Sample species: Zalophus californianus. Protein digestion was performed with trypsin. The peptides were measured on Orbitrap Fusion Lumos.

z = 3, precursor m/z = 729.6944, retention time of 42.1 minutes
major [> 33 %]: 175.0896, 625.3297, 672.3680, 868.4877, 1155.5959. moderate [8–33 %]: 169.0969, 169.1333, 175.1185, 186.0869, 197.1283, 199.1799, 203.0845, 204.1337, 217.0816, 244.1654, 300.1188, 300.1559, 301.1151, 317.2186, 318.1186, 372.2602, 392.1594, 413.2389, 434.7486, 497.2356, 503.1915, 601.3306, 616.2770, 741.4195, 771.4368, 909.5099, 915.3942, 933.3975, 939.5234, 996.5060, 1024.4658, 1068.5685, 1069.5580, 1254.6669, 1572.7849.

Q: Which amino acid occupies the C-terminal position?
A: The residue is lysine (K).

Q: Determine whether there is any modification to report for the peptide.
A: No reportable modification.

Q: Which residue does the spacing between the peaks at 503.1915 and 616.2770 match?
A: Between the peaks lies a gap of 113.0855, matching leucine or isoleucine (L/I), for which the residue mass is 113.0841.

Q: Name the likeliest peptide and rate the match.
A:
#1 MADGQISTEVSEAPVANDKPK | 99%

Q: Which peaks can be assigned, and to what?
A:
244.1654: y2
372.2602: y3
601.3306: y5
672.3680: y6
771.4368: y7
868.4877: y8
434.7486: y8++
939.5234: y9
1068.5685: y10
1155.5959: y11
1254.6669: y12
203.0845: b2
503.1915: b5
616.2770: b6
933.3975: b9
915.3942: b9-H2O
175.0896: a2
169.0969: AP internal
169.1333: PV-CO internal
186.0869: GQ internal
197.1283: PV internal
217.0816: SE internal
301.1151: DGQ internal
497.2356: PVAND internal
625.3297: PVANDK internal

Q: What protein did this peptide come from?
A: Transporter (SLC6A1, A0A6J2CDD5), residues 8 to 28.

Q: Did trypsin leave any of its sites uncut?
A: The peptide contains none.

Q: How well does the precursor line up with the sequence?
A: Expected m/z 729.6914; deviation +4.0 ppm.

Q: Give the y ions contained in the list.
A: y2, y3, y5, y6, y7, y8, y9, y10, y11 and y12.